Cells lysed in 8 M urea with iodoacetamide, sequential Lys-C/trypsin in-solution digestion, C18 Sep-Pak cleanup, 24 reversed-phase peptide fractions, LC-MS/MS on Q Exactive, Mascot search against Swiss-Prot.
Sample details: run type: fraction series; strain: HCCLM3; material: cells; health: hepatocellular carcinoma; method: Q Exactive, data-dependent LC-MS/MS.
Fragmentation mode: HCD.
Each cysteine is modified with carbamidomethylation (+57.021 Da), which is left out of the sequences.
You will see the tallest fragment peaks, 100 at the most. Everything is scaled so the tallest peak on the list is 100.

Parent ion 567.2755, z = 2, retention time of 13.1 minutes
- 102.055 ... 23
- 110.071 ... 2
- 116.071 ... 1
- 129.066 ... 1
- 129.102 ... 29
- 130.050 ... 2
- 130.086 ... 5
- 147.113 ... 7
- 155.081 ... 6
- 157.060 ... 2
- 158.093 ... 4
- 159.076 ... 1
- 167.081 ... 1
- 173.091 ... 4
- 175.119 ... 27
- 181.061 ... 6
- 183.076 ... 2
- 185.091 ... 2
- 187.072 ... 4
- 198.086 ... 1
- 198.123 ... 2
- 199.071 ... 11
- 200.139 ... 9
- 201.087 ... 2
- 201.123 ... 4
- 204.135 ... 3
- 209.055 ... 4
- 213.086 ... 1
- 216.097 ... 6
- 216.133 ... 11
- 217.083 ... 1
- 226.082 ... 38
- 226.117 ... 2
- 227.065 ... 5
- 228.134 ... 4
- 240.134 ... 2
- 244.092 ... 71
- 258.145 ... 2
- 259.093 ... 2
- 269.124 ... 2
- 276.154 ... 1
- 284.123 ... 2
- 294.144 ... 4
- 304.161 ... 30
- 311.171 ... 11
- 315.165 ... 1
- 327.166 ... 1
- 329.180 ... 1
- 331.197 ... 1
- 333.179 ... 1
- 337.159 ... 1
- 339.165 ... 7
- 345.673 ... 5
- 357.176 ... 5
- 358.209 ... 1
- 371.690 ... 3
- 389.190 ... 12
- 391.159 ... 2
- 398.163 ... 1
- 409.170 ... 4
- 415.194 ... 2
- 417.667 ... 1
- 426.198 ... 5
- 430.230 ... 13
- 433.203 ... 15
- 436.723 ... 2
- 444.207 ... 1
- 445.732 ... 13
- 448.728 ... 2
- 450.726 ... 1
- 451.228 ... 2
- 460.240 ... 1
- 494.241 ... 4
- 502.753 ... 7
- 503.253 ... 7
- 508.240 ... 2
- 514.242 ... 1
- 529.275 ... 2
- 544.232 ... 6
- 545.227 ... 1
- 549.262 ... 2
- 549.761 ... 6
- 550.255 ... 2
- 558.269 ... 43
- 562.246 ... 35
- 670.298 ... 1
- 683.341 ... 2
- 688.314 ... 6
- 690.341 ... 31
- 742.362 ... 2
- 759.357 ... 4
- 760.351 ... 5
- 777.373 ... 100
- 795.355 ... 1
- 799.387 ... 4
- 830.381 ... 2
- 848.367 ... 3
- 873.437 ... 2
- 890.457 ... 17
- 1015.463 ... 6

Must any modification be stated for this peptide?
No.

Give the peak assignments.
[(175.12, "y1"), (304.16, "y2"), (433.20, "y3"), (562.25, "y4"), (690.34, "y5"), (345.67, "y5++"), (777.37, "y6"), (389.19, "y6++"), (890.46, "y7"), (445.73, "y7++"), (502.75, "y8++"), (244.09, "b2"), (357.18, "b3"), (444.21, "b4"), (830.38, "b7"), (158.09, "y1-NH3"), (415.19, "y3-H2O"), (544.23, "y4-H2O"), (337.16, "y5-NH3++"), (759.36, "y6-H2O"), (760.35, "y6-NH3"), (873.44, "y7-NH3"), (436.72, "y7-H2O++"), (494.24, "y8-NH3++"), (226.08, "b2-H2O"), (227.07, "b2-NH3"), (339.17, "b3-H2O"), (426.20, "b4-H2O"), (683.34, "b6-H2O"), (102.06, "a1"), (216.10, "a2"), (329.18, "a3"), (558.27, "precursor-H2O++"), (198.12, "int. SK-H2O"), (200.14, "int. NI-CO"), (201.12, "int. IS"), (216.13, "int. SK"), (228.13, "int. NI"), (240.13, "int. KE-H2O"), (258.15, "int. KE"), (259.09, "int. EE"), (315.17, "int. NIS"), (503.25, "y8++ isotope")]

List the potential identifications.
ENISKEEER
Reliability: 99%

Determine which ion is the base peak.
The peak at m/z 777.373 comes from y6, that is, the last 6 residues (SKEEER), charge 1+.

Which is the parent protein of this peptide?
Iron-sulfur clusters transporter ABCB7, mitochondrial (ABCB7, O75027), residues 725 to 733.